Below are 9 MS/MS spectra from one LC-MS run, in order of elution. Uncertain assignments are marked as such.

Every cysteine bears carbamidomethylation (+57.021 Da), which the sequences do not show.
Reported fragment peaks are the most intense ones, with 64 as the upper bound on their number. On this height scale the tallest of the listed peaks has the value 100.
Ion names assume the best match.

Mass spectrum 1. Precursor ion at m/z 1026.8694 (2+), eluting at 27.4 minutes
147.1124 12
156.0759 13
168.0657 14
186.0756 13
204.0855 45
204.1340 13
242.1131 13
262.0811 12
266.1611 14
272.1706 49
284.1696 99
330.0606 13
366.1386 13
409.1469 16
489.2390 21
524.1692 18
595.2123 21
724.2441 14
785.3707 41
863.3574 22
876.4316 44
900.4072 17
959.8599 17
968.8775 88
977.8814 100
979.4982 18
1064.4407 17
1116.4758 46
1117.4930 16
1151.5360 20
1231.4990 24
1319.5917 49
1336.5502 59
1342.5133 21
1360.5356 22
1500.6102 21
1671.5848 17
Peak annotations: precursor-H3PO4++ at 977.8814, y2 at 284.1696, y9 at 1116.4758, y6 at 785.3707, y10 at 1231.4990, y11 at 1360.5356, b6-H3PO4 at 595.2123, y13-H3PO4 at 1500.6102, y11-H2O at 1342.5133, b5-H3PO4 at 524.1692, b15-H3PO4 at 1671.5848, y7 at 900.4072, b7-H3PO4 at 724.2441, y2-H2O at 266.1611, y1 at 147.1124
Match: DDSHS(ph)AEDSEDEKEDHK
Probability: 0.75
Also possible: DDS(ph)HSAEDSEDEKEDHK - 0.20
The doubt is over which residue is modified.

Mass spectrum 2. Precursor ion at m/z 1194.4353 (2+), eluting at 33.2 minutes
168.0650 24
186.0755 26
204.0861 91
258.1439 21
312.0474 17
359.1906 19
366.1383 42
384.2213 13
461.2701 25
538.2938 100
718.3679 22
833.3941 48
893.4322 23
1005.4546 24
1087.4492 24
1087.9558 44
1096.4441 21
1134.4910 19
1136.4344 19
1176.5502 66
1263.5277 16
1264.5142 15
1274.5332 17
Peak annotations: y7 at 833.3941, y4 at 461.2701, y9 at 1005.4546, y6 at 718.3679, b3 at 258.1439, y10 at 1134.4910, b4 at 359.1906, y11 at 1263.5277
Match: TGVTS(ph)TS(ph)DSEEEGDDQEGEKK
Probability: 0.20
Also possible: TGVTSTS(ph)DS(ph)EEEGDDQEGEKK - 0.15; TGVTS(ph)TSDS(ph)EEEGDDQEGEKK - 0.15; TGVTST(ph)S(ph)DSEEEGDDQEGEKK - 0.15
The doubt is over which residue is modified.

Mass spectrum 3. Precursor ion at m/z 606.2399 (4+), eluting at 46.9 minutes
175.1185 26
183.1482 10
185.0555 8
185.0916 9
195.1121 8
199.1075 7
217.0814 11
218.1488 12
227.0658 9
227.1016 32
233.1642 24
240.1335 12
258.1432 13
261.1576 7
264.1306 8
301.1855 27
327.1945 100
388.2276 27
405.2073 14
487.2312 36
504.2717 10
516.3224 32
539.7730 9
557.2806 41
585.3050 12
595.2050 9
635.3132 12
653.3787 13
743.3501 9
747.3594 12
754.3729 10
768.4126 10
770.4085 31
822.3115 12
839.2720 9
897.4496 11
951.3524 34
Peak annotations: y5++ at 327.1945, y4 at 516.3224, y3 at 388.2276, y1 at 175.1185, y5 at 653.3787, y10++ at 635.3132, y7 at 897.4496, y8-H2O++ at 504.2717, y6 at 768.4126, b8-H3PO4 at 839.2720, b6-H3PO4 at 595.2050, y12++ at 743.3501
Match: DDSHS(ph)AEDSEDEKEDHKNVR
Probability: 0.45
Also possible: DDS(ph)HSAEDSEDEKEDHKNVR - 0.40
The doubt is over which residue is modified.

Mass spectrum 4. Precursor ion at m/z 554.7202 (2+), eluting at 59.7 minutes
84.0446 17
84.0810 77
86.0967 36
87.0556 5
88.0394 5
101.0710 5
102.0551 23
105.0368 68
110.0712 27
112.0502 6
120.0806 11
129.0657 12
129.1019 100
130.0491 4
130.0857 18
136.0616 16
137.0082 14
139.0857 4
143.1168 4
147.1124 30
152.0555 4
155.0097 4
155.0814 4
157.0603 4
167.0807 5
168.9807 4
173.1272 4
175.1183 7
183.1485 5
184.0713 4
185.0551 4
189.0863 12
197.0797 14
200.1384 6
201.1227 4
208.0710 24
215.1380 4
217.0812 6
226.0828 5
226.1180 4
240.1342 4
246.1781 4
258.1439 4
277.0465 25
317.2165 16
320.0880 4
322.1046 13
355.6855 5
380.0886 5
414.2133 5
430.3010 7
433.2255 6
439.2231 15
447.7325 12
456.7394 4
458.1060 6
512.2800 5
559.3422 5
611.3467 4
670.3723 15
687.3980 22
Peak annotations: y1-H2O at 129.1019, imm(K-NH3) at 84.0810, imm(L/I) at 86.0967, y1 at 147.1124, imm(E) at 102.0551, y6 at 687.3980, y1-NH3 at 130.0857, imm(E-H2O) at 84.0446, y3 at 317.2165, y6-NH3 at 670.3723, y4 at 430.3010, imm(Q) at 101.0710, y5 at 559.3422, b2-H3PO4 at 157.0603
Match: S(ph)SS(ph)QELGLK
Probability: 0.55
Also possible: SS(ph)S(ph)QELGLK - 0.25; S(ph)S(ph)SQELGLK - 0.15
The doubt is over which residue is modified.

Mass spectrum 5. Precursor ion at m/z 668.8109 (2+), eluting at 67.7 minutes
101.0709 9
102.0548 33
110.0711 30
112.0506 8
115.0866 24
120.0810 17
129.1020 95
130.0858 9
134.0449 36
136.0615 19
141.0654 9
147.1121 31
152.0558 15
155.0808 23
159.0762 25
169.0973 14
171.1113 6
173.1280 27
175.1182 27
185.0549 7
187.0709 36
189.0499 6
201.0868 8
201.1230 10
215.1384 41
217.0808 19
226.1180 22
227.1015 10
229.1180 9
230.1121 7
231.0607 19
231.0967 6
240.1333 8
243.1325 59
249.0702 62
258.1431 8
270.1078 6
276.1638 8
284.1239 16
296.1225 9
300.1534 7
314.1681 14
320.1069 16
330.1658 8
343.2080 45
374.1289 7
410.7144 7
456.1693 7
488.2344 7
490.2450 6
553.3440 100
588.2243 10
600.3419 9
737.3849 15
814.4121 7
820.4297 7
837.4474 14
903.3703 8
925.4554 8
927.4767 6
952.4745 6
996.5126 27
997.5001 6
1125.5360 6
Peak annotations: y5 at 553.3440, b2 at 243.1325, y3 at 343.2080, a2 at 215.1384, imm(E) at 102.0548, y10-H3PO4 at 996.5126, y1 at 175.1182, y7-H3PO4 at 737.3849, b3 at 314.1681
Match: LEASTS(ph)DPLPAR
Probability: 0.75
Also possible: LEAS(ph)TSDPLPAR - 0.15; LEAST(ph)SDPLPAR - 0.10
The doubt is over which residue is modified.

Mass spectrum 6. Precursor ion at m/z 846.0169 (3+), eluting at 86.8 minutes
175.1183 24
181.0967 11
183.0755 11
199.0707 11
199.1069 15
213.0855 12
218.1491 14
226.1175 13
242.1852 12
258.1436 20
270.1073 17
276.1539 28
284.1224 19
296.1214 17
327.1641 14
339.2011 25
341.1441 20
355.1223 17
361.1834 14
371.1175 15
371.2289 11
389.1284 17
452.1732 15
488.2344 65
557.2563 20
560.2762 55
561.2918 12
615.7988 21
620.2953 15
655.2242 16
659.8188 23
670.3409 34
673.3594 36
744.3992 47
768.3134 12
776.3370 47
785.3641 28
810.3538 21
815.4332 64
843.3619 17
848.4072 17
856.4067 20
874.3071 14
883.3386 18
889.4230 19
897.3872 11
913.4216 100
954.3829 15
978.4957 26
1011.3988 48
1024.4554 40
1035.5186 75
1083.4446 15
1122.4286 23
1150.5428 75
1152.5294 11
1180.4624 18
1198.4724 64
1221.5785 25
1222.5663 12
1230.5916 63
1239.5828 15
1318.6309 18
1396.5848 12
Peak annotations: y9-H3PO4 at 913.4216, y4 at 488.2344, y9 at 1011.3988, y6-H3PO4 at 670.3409, y2 at 276.1539, y7-H3PO4 at 785.3641, y10-NH3 at 1122.4286, y8-H3PO4 at 856.4067, y5-H3PO4 at 557.2563, y2-H2O at 258.1436, y7 at 883.3386, y5 at 655.2242, y12-H3PO4 at 1239.5828, y8 at 954.3829, y12-H3PO4++ at 620.2953, int(PTQ) at 327.1641, b2 at 242.1852, y6 at 768.3134, b3 at 371.2289
Match: LKETCVS(ph)GEDPTQGADLS(ph)PDEK
Probability: 0.50
Also possible: LKET(ph)CVSGEDPTQGADLS(ph)PDEK - 0.40
The doubt is over which residue is modified.

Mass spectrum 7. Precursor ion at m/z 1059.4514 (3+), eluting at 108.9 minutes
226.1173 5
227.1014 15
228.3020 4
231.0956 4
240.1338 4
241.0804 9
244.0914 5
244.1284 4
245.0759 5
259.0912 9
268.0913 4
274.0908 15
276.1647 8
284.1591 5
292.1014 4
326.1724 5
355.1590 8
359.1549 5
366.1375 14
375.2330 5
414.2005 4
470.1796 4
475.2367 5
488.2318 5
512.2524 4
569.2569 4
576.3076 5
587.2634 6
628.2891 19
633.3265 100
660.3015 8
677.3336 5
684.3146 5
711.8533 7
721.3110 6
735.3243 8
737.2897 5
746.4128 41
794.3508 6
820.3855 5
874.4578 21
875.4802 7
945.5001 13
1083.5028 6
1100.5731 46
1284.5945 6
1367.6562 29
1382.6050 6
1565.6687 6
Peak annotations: y6 at 633.3265, y10 at 1100.5731, y7 at 746.4128, y8 at 874.4578, int(PE) at 227.1014, y2 at 276.1647, int(PEQ) at 355.1590, b7-NH3 at 660.3015, y12-H3PO4 at 1284.5945, y12 at 1382.6050, y3 at 375.2330, y5 at 576.3076, b7 at 677.3336, int(ADG) at 244.0914
Match: FASGNTVADGYSSSDSFTS(ph)DPEQIGSNVTR
Probability: 0.65
Also possible: none in contention

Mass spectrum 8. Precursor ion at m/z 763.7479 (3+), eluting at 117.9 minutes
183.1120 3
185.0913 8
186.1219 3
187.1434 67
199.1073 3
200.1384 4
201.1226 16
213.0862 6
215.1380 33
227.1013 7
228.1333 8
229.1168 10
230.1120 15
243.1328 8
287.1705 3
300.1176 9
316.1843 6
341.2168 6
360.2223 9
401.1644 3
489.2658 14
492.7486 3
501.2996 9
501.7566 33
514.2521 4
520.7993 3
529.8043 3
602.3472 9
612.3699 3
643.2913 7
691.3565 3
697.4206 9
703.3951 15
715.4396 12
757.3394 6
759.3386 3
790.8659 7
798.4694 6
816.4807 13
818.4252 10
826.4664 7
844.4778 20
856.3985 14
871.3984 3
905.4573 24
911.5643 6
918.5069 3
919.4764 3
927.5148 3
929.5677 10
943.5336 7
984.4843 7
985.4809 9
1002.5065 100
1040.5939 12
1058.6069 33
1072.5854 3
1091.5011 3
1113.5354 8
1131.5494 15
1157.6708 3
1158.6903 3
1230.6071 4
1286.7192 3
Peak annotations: y9 at 1002.5065, a2 at 187.1434, b2 at 215.1380, y9++ at 501.7566, b10 at 1058.6069, y8 at 905.4573, int(EV-CO) at 201.1226, y6 at 703.3951, y10 at 1131.5494, y4 at 489.2658, b8 at 816.4807, b10-H2O at 1040.5939, b7 at 715.4396, b9 at 929.5677, int(EV) at 229.1168, y7 at 818.4252, int(PSD) at 300.1176, b5 at 501.2996, y3 at 360.2223, b7-H2O at 697.4206, b6 at 602.3472, y9-NH3 at 985.4809, y10-H2O at 1113.5354, int(PS) at 185.0913, int(LE) at 243.1328, y9-H2O at 984.4843, int(EP) at 227.1013, int(PSDTIE) at 643.2913, b3 at 316.1843, b8-H2O at 798.4694, b9-H2O at 911.5643, y11 at 1230.6071, int(PSDTI) at 514.2521, b11 at 1157.6708, b10++ at 529.8043, int(PSDT) at 401.1644, int(GK) at 186.1219, b12 at 1286.7192, b10-H2O++ at 520.7993, int(TGK) at 287.1705, int(EP-CO) at 199.1073, y9-H2O++ at 492.7486
Match: TLTGKTITLEVEPSDTIENVK selected as M+1
Probability: 0.90
Also possible: none in contention
PTMs: none
Elemental formula: C99H170N24O37
Intensity explained: 81%

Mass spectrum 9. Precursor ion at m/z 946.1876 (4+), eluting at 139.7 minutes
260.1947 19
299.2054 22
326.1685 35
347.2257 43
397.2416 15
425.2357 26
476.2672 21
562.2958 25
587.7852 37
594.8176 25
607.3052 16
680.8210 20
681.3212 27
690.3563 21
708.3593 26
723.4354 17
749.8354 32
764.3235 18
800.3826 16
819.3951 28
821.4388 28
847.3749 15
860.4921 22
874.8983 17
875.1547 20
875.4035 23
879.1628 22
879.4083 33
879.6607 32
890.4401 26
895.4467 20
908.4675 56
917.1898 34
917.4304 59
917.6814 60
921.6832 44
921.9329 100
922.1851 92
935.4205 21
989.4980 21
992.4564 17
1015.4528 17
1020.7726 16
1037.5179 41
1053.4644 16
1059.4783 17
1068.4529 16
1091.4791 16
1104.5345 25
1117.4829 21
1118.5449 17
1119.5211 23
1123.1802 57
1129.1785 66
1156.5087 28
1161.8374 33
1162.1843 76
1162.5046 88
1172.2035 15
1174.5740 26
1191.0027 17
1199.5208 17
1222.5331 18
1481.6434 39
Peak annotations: precursor-H3PO4++++ 13C at 921.9329, precursor-H3PO4++++ 13C2 at 922.1851, y8 at 908.4675, precursor-H3PO4++++ at 921.6832, y3 at 347.2257, y9 at 1037.5179, y10++ at 587.7852, int(PDL) at 326.1685, y30+++ at 1161.8374, y7 at 821.4388, y12++ 13C at 681.3212, int(PDLV) at 425.2357, y6 at 708.3593, y10 at 1174.5740, b11++ at 594.8176, int(PDLVH) at 562.2958, b20-NH3++ at 1119.5211, b3 at 299.2054, b8 at 860.4921, int(PDLVHQ) at 690.3563, y4 at 476.2672, y12++ at 680.8210, y2 at 260.1947, y13++ at 764.3235, b7 at 723.4354, y5 at 607.3052
Match: VAKPDLVHQEAVDKEESYESS(ph)GEHESLTMESLK
Probability: 0.35
Also possible: VAKPDLVHQEAVDKEES(ph)YESSGEHESLTMESLK - 0.25; VAKPDLVHQEAVDKEESYES(ph)SGEHESLTMESLK - 0.20; VAKPDLVHQEAVDKEESY(ph)ESSGEHESLTMESLK - 0.15
The doubt is over which residue is modified.

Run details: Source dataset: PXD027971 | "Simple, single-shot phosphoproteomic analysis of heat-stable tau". The study covers Macaca mulatta and Rattus norvegicus. Digestion: trypsin. What were the spectra measured on? Q Exactive.